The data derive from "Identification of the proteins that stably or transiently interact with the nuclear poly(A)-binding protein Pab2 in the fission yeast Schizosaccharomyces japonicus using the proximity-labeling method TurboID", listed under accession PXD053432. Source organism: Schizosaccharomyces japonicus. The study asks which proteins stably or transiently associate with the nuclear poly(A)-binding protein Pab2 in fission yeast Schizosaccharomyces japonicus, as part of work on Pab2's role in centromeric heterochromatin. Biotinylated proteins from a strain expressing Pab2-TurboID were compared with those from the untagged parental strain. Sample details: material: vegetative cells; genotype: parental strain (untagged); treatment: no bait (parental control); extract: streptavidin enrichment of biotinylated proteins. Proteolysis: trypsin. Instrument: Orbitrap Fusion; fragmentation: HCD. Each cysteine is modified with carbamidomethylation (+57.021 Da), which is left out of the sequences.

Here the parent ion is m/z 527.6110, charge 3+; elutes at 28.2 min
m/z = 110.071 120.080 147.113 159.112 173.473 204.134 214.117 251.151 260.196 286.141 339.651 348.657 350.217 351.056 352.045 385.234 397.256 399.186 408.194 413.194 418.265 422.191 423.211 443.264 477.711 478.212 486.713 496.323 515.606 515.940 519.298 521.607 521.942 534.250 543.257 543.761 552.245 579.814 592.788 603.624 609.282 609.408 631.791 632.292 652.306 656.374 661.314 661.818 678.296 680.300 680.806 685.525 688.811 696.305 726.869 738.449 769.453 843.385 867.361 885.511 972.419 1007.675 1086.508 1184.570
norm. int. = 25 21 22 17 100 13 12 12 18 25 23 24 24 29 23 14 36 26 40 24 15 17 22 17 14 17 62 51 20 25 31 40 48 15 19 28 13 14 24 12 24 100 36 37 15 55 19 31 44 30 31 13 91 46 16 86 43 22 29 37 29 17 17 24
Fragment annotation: 147.11 [y1 +K] | 260.20 [y2 +I] | 397.26 [y3 +H] | 496.32 [y4 +V] | 609.41 [y5 +I] | 738.45 [y6 +E] | 885.51 [y7 +F] | 443.26 [y7(2+)] | 579.81 [y10(2+) +EGS] | 423.21 [b3 +ERH] | 552.25 [b4 +E] | 609.28 [b5 +G] | 696.31 [b6 +S] | 348.66 [b6(2+)] | 843.39 [b7 +F] | 422.19 [b7(2+)] | 972.42 [b8 +E] | 486.71 [b8(2+)] | 543.26 [b9(2+) +I] | 1184.57 [b10 +V] | 592.79 [b10(2+)] | 661.31 [b11(2+) +H] | 678.30 [b6-H2O] | 339.65 [b6-H2O(2+)] | 477.71 [b8-H2O(2+)] | 652.31 [b11-H2O(2+)] | 521.61 [p-H2O(3+)] | 521.94 [p-NH3(3+)] | 251.15 [int. HI] | 350.22 [int. IVH] | 110.07 [imm(H)] | 120.08 [imm(F)]
Interpretation: ERHEGSFEIVHIK (confident)
Formula: C70H109N21O21
Monoisotopic mass: 1579.8107 Da
Precursor mass error: +0.3 ppm
Explained intensity: 51%
Cleavages seen: 10 of 12
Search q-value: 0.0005
Taxon: Schizosaccharomyces japonicus
Measured neutral mass: 1579.811 Da